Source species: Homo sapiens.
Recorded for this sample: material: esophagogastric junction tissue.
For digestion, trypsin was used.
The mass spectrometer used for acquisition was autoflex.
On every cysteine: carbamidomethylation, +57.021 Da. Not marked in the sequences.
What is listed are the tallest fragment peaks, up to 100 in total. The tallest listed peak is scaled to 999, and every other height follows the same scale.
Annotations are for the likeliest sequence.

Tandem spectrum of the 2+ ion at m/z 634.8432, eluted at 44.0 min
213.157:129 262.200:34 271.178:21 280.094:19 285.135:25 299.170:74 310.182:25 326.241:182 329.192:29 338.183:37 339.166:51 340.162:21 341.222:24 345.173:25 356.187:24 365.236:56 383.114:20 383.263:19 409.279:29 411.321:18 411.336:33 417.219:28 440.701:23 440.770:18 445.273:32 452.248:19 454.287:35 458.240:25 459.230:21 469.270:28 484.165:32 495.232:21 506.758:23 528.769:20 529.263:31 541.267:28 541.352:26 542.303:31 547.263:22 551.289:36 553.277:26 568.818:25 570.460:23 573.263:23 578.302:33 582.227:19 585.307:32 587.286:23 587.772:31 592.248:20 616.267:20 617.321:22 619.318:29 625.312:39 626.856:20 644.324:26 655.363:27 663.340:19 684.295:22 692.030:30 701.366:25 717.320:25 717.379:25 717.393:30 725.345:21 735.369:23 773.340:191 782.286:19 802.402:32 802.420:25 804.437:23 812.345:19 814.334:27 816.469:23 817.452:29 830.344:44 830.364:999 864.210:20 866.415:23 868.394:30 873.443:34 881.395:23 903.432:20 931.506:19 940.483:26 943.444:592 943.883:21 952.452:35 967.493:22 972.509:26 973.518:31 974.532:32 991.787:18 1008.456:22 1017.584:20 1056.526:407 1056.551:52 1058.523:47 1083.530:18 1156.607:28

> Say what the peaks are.
y(3)+ +GPR = 329.192 | y(4)+ +E = 458.240 | y(5)+ +E = 587.286 | y(7)+ +GE = 773.340 | y(8)+ +G = 830.364 | y(9)+ +L = 943.444 | y(10)+ +L = 1056.526 | y(10)++ = 528.769 | y(11)++ +V = 578.302 | b(2)+ +LV = 213.157 | b(3)+ +L = 326.241 | b(9)+ = 940.483 | y(8)-H2O+ = 812.345 | int VLLG = 383.263

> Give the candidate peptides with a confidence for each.
LVLLGGEEEGPR
ID confidence: firm, 99%
Probably mixed in: GLQVALEEFHK, 2+, precursor 635.84. Ions: b(3)+ = 299.170 | y(6)+ = 802.402 | y(7)+ = 873.443 | y(8)+ = 972.509